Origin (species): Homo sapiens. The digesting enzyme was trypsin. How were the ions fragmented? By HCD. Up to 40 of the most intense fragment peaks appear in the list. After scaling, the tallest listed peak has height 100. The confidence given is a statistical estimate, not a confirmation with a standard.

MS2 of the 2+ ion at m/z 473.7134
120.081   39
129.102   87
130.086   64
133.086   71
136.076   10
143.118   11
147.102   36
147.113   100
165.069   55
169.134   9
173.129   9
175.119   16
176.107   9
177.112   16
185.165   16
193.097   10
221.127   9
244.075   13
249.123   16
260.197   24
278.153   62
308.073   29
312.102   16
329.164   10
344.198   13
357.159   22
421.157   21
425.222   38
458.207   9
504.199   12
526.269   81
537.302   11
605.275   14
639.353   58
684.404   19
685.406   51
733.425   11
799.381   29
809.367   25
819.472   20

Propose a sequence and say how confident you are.
1) M[+15.9949]C[+57.0215]LTFMK 0.99

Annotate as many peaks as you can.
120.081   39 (imm. F)
129.102   87 (y1-H2O)
130.086   64 (y1-NH3)
133.086   71 (n/a)
136.076   10 (n/a)
143.118   11 (n/a)
147.102   36 (n/a)
147.113   100 (y1)
165.069   55 (n/a)
169.134   9 (n/a)
173.129   9 (n/a)
175.119   16 (n/a)
176.107   9 (n/a)
177.112   16 (n/a)
185.165   16 (n/a)
193.097   10 (n/a)
221.127   9 (int TF-CO)
244.075   13 (b2-CH4SO)
249.123   16 (int TF)
260.197   24 (n/a)
278.153   62 (y2)
308.073   29 (b2)
312.102   16 (n/a)
329.164   10 (n/a)
344.198   13 (n/a)
357.159   22 (b3-CH4SO)
421.157   21 (b3)
425.222   38 (y3)
458.207   9 (b4-CH4SO)
504.199   12 (b4-H2O)
526.269   81 (y4)
537.302   11 (n/a)
605.275   14 (b5-CH4SO)
639.353   58 (y5)
684.404   19 (n/a)
685.406   51 (n/a)
733.425   11 (n/a)
799.381   29 (y6)
809.367   25 (n/a)
819.472   20 (n/a)

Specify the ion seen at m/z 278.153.
At m/z 278.153: y2, corresponding to the last 2 residues (MK), charge 1+.